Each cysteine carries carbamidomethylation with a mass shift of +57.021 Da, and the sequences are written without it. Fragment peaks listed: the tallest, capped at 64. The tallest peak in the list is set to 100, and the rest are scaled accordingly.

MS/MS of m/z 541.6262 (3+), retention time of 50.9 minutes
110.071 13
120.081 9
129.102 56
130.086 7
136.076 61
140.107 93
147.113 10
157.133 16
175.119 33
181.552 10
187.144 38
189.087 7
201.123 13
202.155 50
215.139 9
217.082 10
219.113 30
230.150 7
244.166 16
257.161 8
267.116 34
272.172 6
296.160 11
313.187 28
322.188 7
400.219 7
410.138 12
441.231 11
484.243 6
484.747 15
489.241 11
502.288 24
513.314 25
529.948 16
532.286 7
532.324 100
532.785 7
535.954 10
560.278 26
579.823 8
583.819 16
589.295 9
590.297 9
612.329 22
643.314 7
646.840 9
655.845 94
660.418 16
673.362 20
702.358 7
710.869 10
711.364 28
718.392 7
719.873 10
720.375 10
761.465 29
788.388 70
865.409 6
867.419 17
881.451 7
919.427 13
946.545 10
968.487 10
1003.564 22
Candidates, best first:
1) K(prop)QSGYGGQTKPIFR | 90%
Precursor error: -0.5 ppm
Matched intensity: 48%
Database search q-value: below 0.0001
Precursor neutral mass: 1621.857 Da
Assignments: 120.081 -> F immonium; 136.076 -> Y immonium; 157.133 -> a1; 175.119 -> y1; 202.155 -> internal TK-CO; 230.150 -> internal TK; 296.160 -> b2-NH3; 313.187 -> b2; 322.188 -> y2; 400.219 -> b3; 502.288 -> y9++; 532.324 -> y4; 535.954 -> precursor-NH3+++; 583.819 -> y10++; 612.329 -> y11++; 646.840 -> y12-H2O++; 655.845 -> y12++; 660.418 -> y5; 710.869 -> y13-H2O++; 711.364 -> y13-NH3++; 719.873 -> y13++; 720.375 -> y13++ isotope; 761.465 -> y6; 946.545 -> y8; 1003.564 -> y9

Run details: Organisms in this study: Escherichia coli and Homo sapiens. Experimental condition: strain: A549; material: cells; treatment: 4% formaldehyde fixation; dose: 1 mM labeling reagent; time: 30 min labeling; medium: Ham's F-12K with 10% FBS. The peptides come from proteins digested with trypsin. Data were collected with HCD fragmentation on Orbitrap Eclipse.